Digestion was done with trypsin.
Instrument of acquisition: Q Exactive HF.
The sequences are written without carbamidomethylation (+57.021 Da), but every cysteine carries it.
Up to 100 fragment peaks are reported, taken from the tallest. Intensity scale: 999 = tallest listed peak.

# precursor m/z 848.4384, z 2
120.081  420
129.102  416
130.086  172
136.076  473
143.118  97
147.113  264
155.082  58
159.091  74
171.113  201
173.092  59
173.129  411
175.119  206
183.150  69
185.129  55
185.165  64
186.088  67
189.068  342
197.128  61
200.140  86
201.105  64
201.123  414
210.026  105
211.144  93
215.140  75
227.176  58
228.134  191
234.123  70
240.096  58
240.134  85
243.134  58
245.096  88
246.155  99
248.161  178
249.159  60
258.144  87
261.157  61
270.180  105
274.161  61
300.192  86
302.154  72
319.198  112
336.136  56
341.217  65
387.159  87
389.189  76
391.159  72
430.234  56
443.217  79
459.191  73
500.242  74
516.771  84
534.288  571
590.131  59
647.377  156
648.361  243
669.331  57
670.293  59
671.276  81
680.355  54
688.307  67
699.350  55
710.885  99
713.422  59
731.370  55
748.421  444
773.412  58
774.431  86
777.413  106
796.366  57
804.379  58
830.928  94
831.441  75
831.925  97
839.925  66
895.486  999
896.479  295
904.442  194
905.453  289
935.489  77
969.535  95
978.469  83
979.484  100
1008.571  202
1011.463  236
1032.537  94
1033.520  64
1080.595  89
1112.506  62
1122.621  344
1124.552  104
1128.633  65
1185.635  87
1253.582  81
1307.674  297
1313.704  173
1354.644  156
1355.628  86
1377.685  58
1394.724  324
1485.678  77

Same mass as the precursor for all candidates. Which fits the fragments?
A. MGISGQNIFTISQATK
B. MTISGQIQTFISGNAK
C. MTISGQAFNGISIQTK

Result: A, MGISGQNIFTISQATK. The number of matched b and y ions is 15 for A, 3 for B and 2 for C.

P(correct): 0.99
Assigned peaks: 147.113 y1 +K, 248.161 y2 +T, 319.198 y3 +A, 534.288 y5 +SQ, 647.377 y6 +I, 748.421 y7 +T, 895.486 y8 +F, 1008.571 y9 +I, 1122.621 y10 +N, 1394.724 y13 +SGQ, 189.068 b2 +MG, 302.154 b3 +I, 389.189 b4 +S, 688.307 b7 +GQN, 1377.685 b13, 129.102 y1-H2O, 130.086 y1-NH3, 430.234 y4-NH3, 670.293 b7-H2O, 671.276 b7-NH3, 274.161 a3, 839.925 prec-NH3++, 240.134 int. GIS-H2O, 258.144 int. GIS, 120.081 Imm-F